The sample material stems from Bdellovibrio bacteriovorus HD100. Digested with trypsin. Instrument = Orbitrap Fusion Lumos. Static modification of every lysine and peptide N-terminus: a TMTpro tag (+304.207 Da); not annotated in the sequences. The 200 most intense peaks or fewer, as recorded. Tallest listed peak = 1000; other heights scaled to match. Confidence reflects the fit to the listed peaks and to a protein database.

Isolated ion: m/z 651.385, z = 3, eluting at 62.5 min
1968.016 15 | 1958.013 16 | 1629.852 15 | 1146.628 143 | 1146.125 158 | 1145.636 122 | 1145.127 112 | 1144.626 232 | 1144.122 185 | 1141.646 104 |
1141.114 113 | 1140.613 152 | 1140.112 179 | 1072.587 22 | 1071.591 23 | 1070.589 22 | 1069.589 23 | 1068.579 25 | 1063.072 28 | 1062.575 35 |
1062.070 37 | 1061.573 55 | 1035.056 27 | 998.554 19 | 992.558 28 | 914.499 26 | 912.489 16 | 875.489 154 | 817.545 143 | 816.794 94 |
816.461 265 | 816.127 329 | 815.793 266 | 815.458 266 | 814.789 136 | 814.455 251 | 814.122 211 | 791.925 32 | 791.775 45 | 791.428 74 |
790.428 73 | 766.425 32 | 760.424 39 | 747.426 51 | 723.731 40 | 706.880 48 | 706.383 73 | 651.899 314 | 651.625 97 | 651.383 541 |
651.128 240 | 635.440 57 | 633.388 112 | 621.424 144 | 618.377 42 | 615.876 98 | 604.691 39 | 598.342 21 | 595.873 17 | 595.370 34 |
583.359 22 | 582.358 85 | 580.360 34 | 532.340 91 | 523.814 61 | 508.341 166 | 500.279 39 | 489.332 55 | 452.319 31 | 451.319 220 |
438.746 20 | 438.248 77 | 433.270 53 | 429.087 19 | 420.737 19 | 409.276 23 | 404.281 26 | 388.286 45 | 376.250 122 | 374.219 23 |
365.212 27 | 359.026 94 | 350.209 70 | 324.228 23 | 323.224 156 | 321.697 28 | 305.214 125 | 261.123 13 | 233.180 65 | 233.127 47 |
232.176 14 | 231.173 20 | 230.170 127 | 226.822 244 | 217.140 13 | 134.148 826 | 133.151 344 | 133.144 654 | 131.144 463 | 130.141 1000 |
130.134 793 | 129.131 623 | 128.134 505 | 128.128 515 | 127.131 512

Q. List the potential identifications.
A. QVTNQPYPVIGK [almost certain]

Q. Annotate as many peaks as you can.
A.
tag reporter: 130.141
tag reporter: 134.148
tag reporter: 130.134
tag reporter: 133.144
tag reporter: 129.131
p³⁺: 651.383
tag reporter: 128.128
tag reporter: 127.131
tag reporter: 128.134
tag reporter: 131.144
tag reporter: 133.151
y1: 451.319
y2: 508.341
b5: 875.489
y3: 621.424
y5: 817.545
cleaved tag: 305.214
b3: 633.388
b2: 532.340
b1: 433.270
b4: 747.426
y1 13C: 452.319
y5²⁺: 409.276

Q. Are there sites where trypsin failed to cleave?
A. Count: 0.

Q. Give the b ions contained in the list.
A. b1, b2, b3, b4 and b5.

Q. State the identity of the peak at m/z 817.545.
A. m/z 817.545 is due to y5, that is, the last 5 residues (PVIGK), charge 1+.

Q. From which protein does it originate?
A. Putative pilus assembly transmembrane protein (PilQ, Q6MRH2), residues 363 to 374.